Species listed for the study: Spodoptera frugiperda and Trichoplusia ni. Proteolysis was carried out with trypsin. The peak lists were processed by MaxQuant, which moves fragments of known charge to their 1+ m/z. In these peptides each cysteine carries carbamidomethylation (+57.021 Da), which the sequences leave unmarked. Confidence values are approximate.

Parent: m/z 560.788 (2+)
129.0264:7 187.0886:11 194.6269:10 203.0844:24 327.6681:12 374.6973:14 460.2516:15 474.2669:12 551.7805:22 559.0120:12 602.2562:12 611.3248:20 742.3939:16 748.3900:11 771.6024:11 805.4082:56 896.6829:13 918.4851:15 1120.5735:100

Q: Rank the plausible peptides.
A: MAIGHHIGER
Est. probability: 99%

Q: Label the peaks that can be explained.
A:
mz,ion
203.0844,b2
374.6973,y6++
474.2669,y4
551.7805,prec-H2O++
611.3248,y5
742.3939,b7-H2O
748.3900,y6
805.4082,y7
918.4851,y8
1120.5735,prec

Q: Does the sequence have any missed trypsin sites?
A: No.